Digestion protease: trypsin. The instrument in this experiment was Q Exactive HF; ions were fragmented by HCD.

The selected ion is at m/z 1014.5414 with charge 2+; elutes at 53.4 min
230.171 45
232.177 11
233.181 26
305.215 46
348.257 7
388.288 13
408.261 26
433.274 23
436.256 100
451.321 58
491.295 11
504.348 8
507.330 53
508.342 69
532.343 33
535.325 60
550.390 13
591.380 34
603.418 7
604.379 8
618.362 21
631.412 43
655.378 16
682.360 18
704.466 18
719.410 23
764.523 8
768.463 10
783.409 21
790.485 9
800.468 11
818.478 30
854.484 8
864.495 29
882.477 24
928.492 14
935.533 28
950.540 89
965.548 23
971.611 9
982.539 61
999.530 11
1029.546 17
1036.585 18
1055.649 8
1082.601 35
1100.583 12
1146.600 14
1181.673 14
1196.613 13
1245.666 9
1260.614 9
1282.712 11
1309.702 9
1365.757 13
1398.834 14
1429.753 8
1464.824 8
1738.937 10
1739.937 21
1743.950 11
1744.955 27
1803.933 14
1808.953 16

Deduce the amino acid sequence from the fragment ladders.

Precursor: m/z 1014.5414; charge: 2+; neutral mass: 2027.068 Da.

y ions in order from the C-terminus, measured from water plus a proton (19.018):
y1 451.321: +432.303 = K(+304.21)
y2 508.342: +57.021 = G
y3 655.378: +147.036 = M(+15.99)
y4 768.463: +113.085 = L/I
y5 928.492: +160.029 = C(+57.02)
y6 999.530: +71.038 = A
y7 1146.600: +147.070 = F
y8 1245.666: +99.066 = V
Difference between MH+ and the last y ion: 782.41 = an unassigned stretch

b series, reading in from the N-terminus, initial value a proton (1.007):
b1 436.256: +435.249 = M with the terminal +304.21
b2 535.325: +99.069 = V
b3 682.360: +147.035 = M(+15.99)
b4 783.409: +101.049 = T
b5 882.477: +99.068 = V
b6 1029.546: +147.069 = F
b7 1100.583: +71.037 = A
b8 1260.614: +160.031 = C(+57.02)

matched_peptide = [+304.2071]-MVM[+15.9949]TVFAC[+57.0215]LM[+15.9949]GK[+304.2071]; calculated_mass = 2027.057 Da. These steps cannot tell L from I.

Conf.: 99%
Explained peaks:
ion	m/z
b1	436.256
y2	508.342
parent-CH4SO^2	982.539
b2	535.325
y1	451.321
a2	507.330
cleaved tag	305.215
y7-CH4SO	1082.601
y3-CH4SO	591.380
b5-CH4SO	818.478
y5-CH4SO	864.495
y6-CH4SO	935.533
a1	408.261
b5	882.477
b4-CH4SO	719.410
b6-CH4SO	965.548
b4	783.409
b3-CH4SO	618.362
b3	682.360
b7-CH4SO	1036.585
y4-CH4SO	704.466
b6	1029.546
y3	655.378
y8-CH4SO	1181.673
y7	1146.600
y5	928.492
b8-CH4SO	1196.613
b7	1100.583
y6	999.530
y9-CH4SO	1282.712
y4	768.463
b8	1260.614
b9-CH4SO	1309.702
y8	1245.666
a5	854.484
y10-CH4SO	1429.753
Probable co-eluting peptide: [+304.2071]-QVVPFVYQTIVK[+304.2071] [z=2] - b2 532.343, y2 550.390, b3 631.412, y4 764.523, y6 1055.649, y9 1398.834